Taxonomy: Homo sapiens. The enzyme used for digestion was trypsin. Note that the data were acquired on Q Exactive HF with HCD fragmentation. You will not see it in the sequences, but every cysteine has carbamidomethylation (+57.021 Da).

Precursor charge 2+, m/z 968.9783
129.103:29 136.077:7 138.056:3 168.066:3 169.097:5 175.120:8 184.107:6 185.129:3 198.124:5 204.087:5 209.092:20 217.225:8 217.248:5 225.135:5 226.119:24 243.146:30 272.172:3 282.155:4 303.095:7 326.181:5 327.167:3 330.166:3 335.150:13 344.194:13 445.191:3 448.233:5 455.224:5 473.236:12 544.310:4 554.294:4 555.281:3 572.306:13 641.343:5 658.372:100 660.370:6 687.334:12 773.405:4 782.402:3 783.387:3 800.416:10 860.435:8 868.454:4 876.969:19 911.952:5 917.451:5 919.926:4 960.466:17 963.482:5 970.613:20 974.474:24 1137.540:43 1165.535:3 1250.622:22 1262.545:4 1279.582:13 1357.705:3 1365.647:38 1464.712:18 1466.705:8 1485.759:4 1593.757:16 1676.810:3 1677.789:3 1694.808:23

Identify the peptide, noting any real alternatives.
NKTEVDIYNSDPLICR
Confidence: 99%

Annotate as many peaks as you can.
| m/z | ion |
|---|---|
| 136.077 | imm Y |
| 175.120 | y1 |
| 225.135 | b2-H2O |
| 226.119 | b2-NH3 |
| 243.146 | b2 |
| 326.181 | b3-H2O |
| 327.167 | b3-NH3 |
| 330.166 | int TEV |
| 335.150 | y2 |
| 344.194 | b3 |
| 445.191 | int TEVD |
| 448.233 | y3 |
| 455.224 | b4-H2O |
| 473.236 | b4 |
| 544.310 | a5 |
| 554.294 | b5-H2O |
| 555.281 | b5-NH3 |
| 572.306 | b5 |
| 641.343 | y5-NH3 |
| 658.372 | y5 |
| 687.334 | b6 |
| 773.405 | y6 |
| 782.402 | b7-H2O |
| 783.387 | b7-NH3 |
| 800.416 | b7 |
| 860.435 | y7 |
| 911.952 | y15(2+) |
| 960.466 | p-NH3(2+) |
| 963.482 | b8 |
| 974.474 | y8 |
| 1137.540 | y9 |
| 1250.622 | y10 |
| 1262.545 | b11-NH3 |
| 1279.582 | b11 |
| 1365.647 | y11 |
| 1464.712 | y12 |
| 1593.757 | y13 |
| 1676.810 | y14-H2O |
| 1677.789 | y14-NH3 |
| 1694.808 | y14 |

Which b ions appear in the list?
b2, b3, b4, b5, b6, b7, b8 and b11.

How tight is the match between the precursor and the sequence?
m/z (calc) = 968.9753; error = +3.1 ppm.